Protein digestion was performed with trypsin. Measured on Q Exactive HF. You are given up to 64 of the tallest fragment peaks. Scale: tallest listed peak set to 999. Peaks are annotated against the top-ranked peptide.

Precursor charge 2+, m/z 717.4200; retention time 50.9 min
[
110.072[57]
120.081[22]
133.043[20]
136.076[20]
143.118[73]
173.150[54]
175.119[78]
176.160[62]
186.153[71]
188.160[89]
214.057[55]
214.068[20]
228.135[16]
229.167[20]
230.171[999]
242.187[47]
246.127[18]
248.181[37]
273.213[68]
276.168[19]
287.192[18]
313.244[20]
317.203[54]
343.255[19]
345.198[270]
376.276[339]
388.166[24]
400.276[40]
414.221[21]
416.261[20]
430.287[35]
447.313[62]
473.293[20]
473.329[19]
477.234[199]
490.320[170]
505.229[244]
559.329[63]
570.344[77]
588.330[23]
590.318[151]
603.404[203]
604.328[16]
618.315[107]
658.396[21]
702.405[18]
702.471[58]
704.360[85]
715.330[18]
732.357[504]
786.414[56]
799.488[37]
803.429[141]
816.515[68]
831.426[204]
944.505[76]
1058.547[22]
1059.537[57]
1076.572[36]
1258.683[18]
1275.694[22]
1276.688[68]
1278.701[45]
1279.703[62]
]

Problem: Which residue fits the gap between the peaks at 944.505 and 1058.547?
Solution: The residue matching the gap of 114.042 is asparagine (N), residue mass 114.043.

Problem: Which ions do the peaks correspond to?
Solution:
ion	m/z
y1 +K[+229.1629]	376.28
y2 +N	490.32
y3 +L	603.40
y4 +V	702.47
y5 +N	816.52
b1 +[+229.1629]-D	345.20
b2 +C[+57.0215]	505.23
b3 +L	618.32
b4 +N	732.36
b5 +V	831.43
b6 +L	944.51
b7 +N	1058.55
y2-17	473.29
y5-17	799.49
b4-17	715.33
a1	317.20
a2	477.23
a3	590.32
a4	704.36
a5	803.43
internal LN	228.14
internal C[+57.0215]LN	388.17
imm. C(cam)	133.04
whole tag	230.17

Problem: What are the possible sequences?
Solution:
- [+229.1629]-DC[+57.0215]LNVLNK[+229.1629] (prob. 90%)

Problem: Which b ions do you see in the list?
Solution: b1, b2, b3, b4, b5, b6 and b7.